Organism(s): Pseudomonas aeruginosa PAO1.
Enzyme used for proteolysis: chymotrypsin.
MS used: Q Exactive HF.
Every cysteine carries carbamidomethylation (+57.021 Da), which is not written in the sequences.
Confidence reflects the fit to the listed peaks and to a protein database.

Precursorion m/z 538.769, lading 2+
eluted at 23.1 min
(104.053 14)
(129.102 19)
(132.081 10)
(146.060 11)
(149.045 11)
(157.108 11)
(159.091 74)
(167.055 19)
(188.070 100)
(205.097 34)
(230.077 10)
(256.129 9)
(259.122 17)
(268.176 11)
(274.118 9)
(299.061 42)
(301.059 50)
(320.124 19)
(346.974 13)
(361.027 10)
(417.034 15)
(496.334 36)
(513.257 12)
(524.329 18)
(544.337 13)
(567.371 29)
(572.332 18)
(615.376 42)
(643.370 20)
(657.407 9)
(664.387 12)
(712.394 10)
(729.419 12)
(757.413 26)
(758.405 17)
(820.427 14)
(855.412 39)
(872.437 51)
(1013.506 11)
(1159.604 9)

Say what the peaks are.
{"205.097": "y1", "320.124": "y2", "572.332": "b5", "643.370": "b6", "757.413": "b7", "872.437": "b8", "268.176": "b2-NH3", "855.412": "b8-NH3", "544.337": "a5", "615.376": "a6", "729.419": "a7", "104.053": "imm(M)", "159.091": "imm(W)"}

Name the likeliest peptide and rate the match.
RKVGMANDW
Conf.: 0.99